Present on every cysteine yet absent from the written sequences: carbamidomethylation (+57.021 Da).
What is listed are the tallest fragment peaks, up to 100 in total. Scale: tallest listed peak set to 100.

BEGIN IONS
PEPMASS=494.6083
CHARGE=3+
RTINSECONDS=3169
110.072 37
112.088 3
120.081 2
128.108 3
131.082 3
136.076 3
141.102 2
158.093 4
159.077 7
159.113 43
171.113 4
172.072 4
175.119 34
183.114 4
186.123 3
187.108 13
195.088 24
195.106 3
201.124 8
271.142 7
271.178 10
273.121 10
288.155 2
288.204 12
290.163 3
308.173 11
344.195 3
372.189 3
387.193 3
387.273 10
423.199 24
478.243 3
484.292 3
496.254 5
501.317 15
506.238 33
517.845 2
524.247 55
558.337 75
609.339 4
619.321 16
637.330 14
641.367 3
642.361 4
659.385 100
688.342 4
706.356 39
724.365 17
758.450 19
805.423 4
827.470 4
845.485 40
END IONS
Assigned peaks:
- y1 +R, 175.12
- y2 +L, 288.20
- y3 +V, 387.27
- y4 +N, 501.32
- y5 +G, 558.34
- y6 +T, 659.39
- y7 +V, 758.45
- y8 +S, 845.49
- b2 +HG, 195.09
- b3 +L, 308.17
- b4 +D, 423.20
- b5 +T, 524.25
- b6 +I, 637.33
- b7 +S, 724.37
- y1-NH3, 158.09
- y2-NH3, 271.18
- y4-NH3, 484.29
- y6-NH3, 642.36
- y8-H2O, 827.47
- b3-H2O, 290.16
- b5-H2O, 506.24
- b6-H2O, 619.32
- b7-H2O, 706.36
- b8-H2O, 805.42
- a5, 496.25
- a6, 609.34
- int(TG-CO), 131.08
- int(TG), 159.08
- int(SV-CO), 159.11
- int(GL), 171.11
- int(GN), 172.07
- int(IS-H2O), 183.11
- int(SV), 187.11
- int(IS), 201.12
- int(GNV), 271.14
- int(TGN), 273.12
- int(SVT), 288.16
- int(VTGN), 372.19
- H immonium, 110.07
- R-NH3 immonium, 112.09
Putative peptide: HGLDTISVTGNVLR, 99%
Mods: none | Theoretical neutral mass: 1480.7998 Da | Backbone bonds with an ion: 12 of 13 | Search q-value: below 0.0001 | Residues the ladder does not order: H1-G2

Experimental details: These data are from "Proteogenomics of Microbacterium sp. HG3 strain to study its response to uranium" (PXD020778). The sample is from Microbacterium sp. Protease for the digest: trypsin. Instrument used: Q Exactive HF.